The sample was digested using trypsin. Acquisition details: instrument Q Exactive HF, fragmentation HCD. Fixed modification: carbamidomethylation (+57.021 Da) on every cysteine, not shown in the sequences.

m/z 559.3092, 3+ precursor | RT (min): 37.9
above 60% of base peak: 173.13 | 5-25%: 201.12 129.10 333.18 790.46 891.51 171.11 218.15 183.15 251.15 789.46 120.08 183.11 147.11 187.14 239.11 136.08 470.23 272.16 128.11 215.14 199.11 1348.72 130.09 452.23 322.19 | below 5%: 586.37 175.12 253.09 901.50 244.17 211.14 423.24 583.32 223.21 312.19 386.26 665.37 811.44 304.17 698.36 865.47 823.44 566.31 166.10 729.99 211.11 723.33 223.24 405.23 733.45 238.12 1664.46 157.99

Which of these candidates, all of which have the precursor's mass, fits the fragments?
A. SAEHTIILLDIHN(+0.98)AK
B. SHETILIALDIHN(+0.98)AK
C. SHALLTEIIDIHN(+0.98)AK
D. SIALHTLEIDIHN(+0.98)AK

D fits best.

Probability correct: 99%
Peak annotations: 147.11 -> y1, 218.15 -> y2, 333.18 -> y3, 470.23 -> y4, 583.32 -> y5, 698.36 -> y6, 811.44 -> y7, 201.12 -> b2, 272.16 -> b3, 865.47 -> b8, 129.10 -> y1-H2O, 130.09 -> y1-NH3, 452.23 -> y4-H2O, 183.11 -> b2-H2O, 173.13 -> a2, 244.17 -> a3, 187.14 -> int. TL-CO, 215.14 -> int. TL, 239.11 -> int. HT, 251.15 -> int. LH, 253.09 -> int. HN(+0.98), 322.19 -> int. ALH, 423.24 -> int. ALHT